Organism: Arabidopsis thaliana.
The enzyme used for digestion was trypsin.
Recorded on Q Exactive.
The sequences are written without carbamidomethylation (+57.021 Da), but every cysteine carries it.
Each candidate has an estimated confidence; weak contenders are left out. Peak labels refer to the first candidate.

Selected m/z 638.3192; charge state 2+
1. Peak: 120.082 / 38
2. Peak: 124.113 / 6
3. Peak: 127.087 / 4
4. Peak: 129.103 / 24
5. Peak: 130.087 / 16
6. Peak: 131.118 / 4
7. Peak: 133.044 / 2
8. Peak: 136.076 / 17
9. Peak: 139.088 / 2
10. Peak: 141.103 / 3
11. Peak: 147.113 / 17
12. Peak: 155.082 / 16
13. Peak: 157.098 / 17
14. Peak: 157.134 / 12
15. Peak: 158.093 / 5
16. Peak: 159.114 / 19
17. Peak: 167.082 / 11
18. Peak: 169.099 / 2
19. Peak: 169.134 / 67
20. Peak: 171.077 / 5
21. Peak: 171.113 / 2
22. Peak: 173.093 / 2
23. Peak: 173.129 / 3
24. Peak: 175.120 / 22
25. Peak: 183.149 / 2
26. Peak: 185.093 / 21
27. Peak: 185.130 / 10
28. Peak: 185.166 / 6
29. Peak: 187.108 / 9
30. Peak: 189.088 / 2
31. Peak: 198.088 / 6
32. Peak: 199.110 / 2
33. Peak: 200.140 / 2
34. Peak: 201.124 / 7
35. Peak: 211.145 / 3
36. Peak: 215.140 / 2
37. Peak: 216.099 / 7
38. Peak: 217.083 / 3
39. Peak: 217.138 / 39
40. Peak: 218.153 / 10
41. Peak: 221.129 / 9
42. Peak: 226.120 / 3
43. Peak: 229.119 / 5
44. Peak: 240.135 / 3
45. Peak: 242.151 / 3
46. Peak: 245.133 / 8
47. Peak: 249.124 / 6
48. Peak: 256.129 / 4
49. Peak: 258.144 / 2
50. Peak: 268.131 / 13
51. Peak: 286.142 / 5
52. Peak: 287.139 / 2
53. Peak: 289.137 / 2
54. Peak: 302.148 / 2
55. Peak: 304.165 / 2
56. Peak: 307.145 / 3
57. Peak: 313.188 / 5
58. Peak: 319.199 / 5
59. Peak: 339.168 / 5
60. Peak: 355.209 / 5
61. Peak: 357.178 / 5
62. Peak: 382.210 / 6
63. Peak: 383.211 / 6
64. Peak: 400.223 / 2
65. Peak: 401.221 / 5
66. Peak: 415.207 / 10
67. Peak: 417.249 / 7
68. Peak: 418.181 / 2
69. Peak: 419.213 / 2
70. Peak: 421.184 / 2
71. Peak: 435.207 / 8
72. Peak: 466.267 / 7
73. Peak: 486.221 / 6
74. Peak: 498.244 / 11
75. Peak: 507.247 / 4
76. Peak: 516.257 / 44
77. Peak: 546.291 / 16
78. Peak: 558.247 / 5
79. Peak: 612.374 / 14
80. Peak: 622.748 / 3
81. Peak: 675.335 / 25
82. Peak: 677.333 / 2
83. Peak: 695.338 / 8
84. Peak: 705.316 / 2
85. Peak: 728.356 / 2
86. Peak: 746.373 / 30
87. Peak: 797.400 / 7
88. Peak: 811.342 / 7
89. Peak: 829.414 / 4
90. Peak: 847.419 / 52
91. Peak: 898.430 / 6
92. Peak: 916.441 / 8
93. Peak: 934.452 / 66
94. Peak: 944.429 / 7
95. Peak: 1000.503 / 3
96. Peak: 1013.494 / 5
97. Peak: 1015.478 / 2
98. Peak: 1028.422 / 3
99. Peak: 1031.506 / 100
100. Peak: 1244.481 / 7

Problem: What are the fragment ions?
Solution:
155.082 → int TA-H2O
157.098 → int PS-CO
158.093 → y1-NH3
167.082 → int PS-H2O
171.077 → int ST-H2O
173.093 → int TA
175.120 → y1
185.093 → int PS
189.088 → int ST
217.138 → a2
245.133 → b2
268.131 → int PST-H2O
286.142 → int PST
287.139 → y2-NH3
304.165 → y2
357.178 → int PSTA
400.223 → y3-NH3
415.207 → y7-H2O^2+
417.249 → y3
486.221 → int PSTAE
507.247 → y9-H2O^2+
516.257 → y9^2+
546.291 → y4
675.335 → y5
728.356 → y6-H2O
746.373 → y6
829.414 → y7-H2O
847.419 → y7
916.441 → y8-H2O
934.452 → y8
1013.494 → y9-H2O
1031.506 → y9

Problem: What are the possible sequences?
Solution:
  LMPSTAEELER (confidence 99%)

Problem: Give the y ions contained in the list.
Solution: y1, y2, y3, y4, y5, y6, y7, y8 and y9.

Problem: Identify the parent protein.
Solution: Indole-3-acetic acid-amido synthetase GH3.17 (GH3.17, Q9FZ87), residues 109 to 119.